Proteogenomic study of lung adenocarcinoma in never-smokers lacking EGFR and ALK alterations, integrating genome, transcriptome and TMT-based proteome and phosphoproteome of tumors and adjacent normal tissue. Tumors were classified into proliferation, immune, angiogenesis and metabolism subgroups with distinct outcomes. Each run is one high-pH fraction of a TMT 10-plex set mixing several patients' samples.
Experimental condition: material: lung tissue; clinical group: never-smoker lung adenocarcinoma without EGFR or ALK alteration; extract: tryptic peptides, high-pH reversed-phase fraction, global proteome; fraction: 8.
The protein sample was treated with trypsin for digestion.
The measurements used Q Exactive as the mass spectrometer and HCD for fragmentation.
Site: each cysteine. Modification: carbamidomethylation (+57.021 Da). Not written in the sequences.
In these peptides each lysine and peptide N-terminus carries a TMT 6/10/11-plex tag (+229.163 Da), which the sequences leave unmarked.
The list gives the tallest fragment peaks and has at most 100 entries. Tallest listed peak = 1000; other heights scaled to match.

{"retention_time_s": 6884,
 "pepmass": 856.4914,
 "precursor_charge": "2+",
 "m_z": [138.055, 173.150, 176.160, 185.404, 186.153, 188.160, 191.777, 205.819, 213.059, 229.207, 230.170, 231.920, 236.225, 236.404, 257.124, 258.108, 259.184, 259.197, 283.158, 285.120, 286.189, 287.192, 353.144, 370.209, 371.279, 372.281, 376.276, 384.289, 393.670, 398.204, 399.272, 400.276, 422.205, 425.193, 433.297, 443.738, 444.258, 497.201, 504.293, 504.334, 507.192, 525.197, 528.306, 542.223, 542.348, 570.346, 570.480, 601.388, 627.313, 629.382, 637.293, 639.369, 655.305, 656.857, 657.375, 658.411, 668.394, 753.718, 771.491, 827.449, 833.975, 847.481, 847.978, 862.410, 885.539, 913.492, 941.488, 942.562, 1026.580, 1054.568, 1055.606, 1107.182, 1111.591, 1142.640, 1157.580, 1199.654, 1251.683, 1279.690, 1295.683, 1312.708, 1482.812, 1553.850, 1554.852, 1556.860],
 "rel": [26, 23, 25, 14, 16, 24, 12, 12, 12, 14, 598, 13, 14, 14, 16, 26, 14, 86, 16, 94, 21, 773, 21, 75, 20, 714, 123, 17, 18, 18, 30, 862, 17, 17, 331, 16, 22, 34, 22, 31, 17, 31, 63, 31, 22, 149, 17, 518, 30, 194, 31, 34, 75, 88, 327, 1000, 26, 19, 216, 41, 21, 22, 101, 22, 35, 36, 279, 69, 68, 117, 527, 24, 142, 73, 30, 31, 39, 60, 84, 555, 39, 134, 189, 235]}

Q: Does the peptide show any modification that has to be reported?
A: Yes, this peptide carries oxidation on P3 and oxidation on P6.

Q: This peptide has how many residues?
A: Length: 14 residues.

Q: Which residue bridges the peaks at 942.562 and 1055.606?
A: Measured gap 113.044 versus residue mass 113.048: a match to proline (P) with oxidation.

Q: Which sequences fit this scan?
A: GLP[+15.9949]GSP[+15.9949]GNIGPAGK
Confidence: fairly high, 90%

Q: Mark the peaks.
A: 658.411 = y5, 400.276 = b2, 287.192 = b1, 372.281 = a2, 230.170 = cleaved tag, 1312.708 = y12, 1055.606 = y9, 601.388 = y4, 433.297 = y2, 657.375 = b5, 941.488 = b8, 771.491 = y6, 629.382 = a5, 570.346 = b4, 1111.591 = b10, 376.276 = y1, 1054.568 = b9, 847.978 = parent-NH3 2+, 285.120 = P[+15.9949]GN internal, 656.857 = y12 2+, 259.197 = a1, 1295.683 = y12-NH3, 1142.640 = y10, 942.562 = y8, 1026.580 = a9, 528.306 = y9 2+, 1279.690 = b12, 827.449 = b7, 1251.683 = a12, 913.492 = a8, 885.539 = y7, 639.369 = b5-H2O, 1199.654 = y11, 542.223 = P[+15.9949]GSP[+15.9949]GN internal, 504.334 = y3, 258.108 = P[+15.9949]GS internal, 847.481 = parent-H2O 2+, 542.348 = a4, 398.204 = P[+15.9949]GNI internal

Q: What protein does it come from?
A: Collagen alpha-2(I) chain (COL1A2, P08123), residues 451 to 464.